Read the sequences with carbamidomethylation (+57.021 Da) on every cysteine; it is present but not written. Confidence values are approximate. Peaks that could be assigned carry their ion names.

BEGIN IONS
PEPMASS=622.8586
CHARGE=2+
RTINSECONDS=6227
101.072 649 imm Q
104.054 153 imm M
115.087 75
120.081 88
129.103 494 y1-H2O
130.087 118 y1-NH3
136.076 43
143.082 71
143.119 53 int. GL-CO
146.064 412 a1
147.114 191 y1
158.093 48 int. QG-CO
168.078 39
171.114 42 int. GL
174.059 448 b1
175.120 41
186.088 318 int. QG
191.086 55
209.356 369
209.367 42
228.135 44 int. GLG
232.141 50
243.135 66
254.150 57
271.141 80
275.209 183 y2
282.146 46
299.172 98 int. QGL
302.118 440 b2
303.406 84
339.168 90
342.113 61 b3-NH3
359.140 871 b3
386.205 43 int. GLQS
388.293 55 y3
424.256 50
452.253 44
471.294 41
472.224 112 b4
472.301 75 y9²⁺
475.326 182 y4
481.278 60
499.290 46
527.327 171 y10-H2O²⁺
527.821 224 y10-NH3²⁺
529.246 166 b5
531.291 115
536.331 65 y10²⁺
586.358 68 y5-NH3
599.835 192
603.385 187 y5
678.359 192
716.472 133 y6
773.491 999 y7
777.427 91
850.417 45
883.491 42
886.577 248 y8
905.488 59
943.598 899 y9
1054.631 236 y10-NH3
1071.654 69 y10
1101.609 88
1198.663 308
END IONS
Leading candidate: [Acetyl]-MQGLGLQSLKK
Match probability: 99%
Alternatives: none in contention
Modified residues: acetylation on the N-terminus
Elemental formula: C54H97N15O16S
Calculated mass: 1243.6958 Da
Mass error: +5.5 ppm
Bonds covered: 10 of 10
Source protein: GEO09626p1 (ND-MLRQ, Q8SYJ2)
Precursor neutral mass: 1243.703 Da
Residues the ladder does not order: none

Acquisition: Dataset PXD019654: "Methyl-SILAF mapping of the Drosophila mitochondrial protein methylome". The specimen is from Drosophila melanogaster. Digestion: trypsin. Fragmented by HCD.